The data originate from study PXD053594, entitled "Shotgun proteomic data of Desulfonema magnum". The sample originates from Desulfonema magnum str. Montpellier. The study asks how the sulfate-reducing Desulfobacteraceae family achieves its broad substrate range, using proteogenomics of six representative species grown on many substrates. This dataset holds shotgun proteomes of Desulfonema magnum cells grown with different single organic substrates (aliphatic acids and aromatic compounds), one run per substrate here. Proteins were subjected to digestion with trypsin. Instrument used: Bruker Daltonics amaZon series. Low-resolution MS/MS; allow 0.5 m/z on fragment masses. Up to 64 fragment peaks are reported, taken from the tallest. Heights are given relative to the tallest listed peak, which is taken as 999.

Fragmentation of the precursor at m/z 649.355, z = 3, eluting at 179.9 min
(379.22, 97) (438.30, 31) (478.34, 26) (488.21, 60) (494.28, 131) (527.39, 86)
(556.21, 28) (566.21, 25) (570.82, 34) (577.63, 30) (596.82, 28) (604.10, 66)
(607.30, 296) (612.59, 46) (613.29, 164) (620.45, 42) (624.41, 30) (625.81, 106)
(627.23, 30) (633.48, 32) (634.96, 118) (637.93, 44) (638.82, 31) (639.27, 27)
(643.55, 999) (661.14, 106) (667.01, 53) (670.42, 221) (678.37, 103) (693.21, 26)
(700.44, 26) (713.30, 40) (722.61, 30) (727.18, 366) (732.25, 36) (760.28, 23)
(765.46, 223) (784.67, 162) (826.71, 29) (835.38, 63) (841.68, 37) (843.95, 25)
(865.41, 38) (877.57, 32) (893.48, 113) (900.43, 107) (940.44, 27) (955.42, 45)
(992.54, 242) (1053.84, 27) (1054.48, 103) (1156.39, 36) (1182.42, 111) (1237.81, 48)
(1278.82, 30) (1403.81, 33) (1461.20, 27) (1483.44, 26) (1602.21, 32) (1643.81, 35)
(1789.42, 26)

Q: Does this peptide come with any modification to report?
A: Negative.

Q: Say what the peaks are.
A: 379.22 y3 | 438.30 y8-H2O^2 | 494.28 y4 | 527.39 b9^2 | 607.30 y5 | 613.29 b5 | 625.81 b11-H2O^2 | 634.96 b11^2 | 643.55 parent-H2O^3 | 670.42 b12^2 | 678.37 y6 | 700.44 a6 | 727.18 b13^2 | 765.46 y7 | 784.67 b14^2 | 893.48 y8 | 900.43 b16^2 or y16-H2O^2 | 992.54 y9

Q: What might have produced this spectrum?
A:
1) KEELLDIIVQSAIDTMK (0.99)

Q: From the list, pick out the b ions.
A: b5, b9, b11, b12, b13 and b14.